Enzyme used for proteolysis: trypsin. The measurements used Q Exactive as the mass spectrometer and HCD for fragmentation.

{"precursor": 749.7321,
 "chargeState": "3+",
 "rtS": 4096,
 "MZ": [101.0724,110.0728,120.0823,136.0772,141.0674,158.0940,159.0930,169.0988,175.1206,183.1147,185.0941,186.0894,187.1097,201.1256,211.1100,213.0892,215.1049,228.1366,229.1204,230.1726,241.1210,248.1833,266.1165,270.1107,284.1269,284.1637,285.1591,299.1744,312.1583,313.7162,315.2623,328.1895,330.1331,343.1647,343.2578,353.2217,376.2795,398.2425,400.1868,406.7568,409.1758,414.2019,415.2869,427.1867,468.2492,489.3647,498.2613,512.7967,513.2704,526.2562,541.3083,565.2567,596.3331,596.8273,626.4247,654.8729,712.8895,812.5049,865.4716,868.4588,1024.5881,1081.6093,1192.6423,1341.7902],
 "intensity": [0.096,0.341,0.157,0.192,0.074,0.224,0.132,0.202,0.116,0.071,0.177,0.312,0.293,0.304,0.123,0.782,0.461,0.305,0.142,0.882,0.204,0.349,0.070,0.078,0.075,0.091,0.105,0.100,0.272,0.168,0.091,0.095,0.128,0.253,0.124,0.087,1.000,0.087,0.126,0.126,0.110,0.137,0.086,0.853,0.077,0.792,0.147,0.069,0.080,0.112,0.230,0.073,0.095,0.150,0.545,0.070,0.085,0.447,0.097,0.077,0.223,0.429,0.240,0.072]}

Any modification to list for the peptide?
Yes, the peptide is modified: a TMT 6/10/11-plex tag on K18.

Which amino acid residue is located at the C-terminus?
Lysine [K].

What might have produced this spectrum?
VDINAPDVDVQGPDWHLK(+229.16)
Probability: 99%
Next best: nothing close

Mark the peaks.
imm Q 101.0724, imm H 110.0728, internal-NA-CO 158.0940, imm W 159.0930, internal-AP 169.0988, internal-PD-CO 185.0941, internal-NA 186.0894, a2 187.1097, internal-DI-CO 201.1256, internal-PD 213.0892, b2 215.1049, internal-IN 228.1366, internal-DI 229.1204, intact tag 230.1726, internal-GPD 270.1107, internal-APD 284.1269, internal-VQG 285.1591, internal-INA 299.1744, internal-PDV 312.1583, y3^2 313.7162, b3 328.1895, internal-DVD 330.1331, internal-DIN 343.1647, y1 376.2795, y4-NH3^2 398.2425, internal-DVQG 400.1868, y4^2 406.7568, internal-DINA 414.2019, internal-PDVD 427.1867, y2 489.3647, y6^2 512.7967, b5 513.2704, internal-PDVDV 526.2562, y7^2 541.3083, y8-H2O^2 596.3331, y8-NH3^2 596.8273, y3 626.4247, y9^2 654.8729, y4 812.5049, y6 1024.5881, y7 1081.6093, y8-NH3 1192.6423

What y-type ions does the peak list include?
y1, y2, y3, y4, y6, y7 and y9.

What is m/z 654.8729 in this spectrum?
Peak m/z 654.8729 -> y9^2: the last 9 residues (VQGPDWHLK), charge 2+.

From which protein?
AHNAK nucleoprotein (Ahnak, E9Q616, Mus musculus), residues 2478 to 2495.